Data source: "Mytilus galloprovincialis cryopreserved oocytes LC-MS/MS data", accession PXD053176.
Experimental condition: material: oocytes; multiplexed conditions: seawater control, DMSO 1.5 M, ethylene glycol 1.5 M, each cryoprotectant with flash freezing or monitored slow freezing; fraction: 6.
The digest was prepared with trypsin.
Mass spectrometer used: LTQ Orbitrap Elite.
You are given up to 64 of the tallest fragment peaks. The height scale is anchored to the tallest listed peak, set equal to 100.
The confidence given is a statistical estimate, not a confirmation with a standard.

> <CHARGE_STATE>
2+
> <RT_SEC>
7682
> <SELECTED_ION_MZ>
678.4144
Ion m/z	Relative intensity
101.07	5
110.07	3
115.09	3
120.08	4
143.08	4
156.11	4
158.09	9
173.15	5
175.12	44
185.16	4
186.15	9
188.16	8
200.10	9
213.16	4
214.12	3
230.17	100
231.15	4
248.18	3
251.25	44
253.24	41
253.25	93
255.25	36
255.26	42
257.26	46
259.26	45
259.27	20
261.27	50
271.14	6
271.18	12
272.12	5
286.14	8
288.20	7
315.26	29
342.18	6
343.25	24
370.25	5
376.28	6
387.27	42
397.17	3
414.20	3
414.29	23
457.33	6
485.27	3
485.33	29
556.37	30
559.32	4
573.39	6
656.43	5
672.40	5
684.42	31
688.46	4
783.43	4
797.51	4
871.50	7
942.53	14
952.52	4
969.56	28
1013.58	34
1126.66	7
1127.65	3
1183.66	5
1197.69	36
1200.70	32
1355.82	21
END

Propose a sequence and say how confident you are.
(+229.16)-IAAAQLGDVLR
P(correct): 0.99
Next best: none

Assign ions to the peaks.
* 175.12 = y(1) +R
* 288.20 = y(2) +L
* 387.27 = y(3) +V
* 559.32 = y(5) +GD
* 672.40 = y(6) +L
* 871.50 = y(8) +AQ
* 942.53 = y(9) +A
* 1013.58 = y(10) +A
* 343.25 = b(1) +(+229.16)-I
* 414.29 = b(2) +A
* 485.33 = b(3) +A
* 556.37 = b(4) +A
* 684.42 = b(5) +Q
* 797.51 = b(6) +L
* 969.56 = b(8) +GD
* 158.09 = y(1)-NH3
* 271.18 = y(2)-NH3
* 370.25 = y(3)-NH3
* 485.27 = y(4)-NH3
* 783.43 = y(7)-NH3
* 315.26 = a(1)
* 457.33 = a(3)
* 656.43 = a(5)
* 1355.82 = precursor
* 214.12 = int. AAA
* 271.14 = int. AAQ
* 272.12 = int. GDV
* 286.14 = int. LGD
* 342.18 = int. AAAQ
* 414.20 = int. QLGD
* 101.07 = immonium Q
* 230.17 = tag ion

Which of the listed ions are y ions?
y1, y2, y3, y5, y6, y8, y9 and y10.

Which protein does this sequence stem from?
Sulfhydryl light chain (MGAL_10B060016, A0A8B6FY03), residues 28 to 38.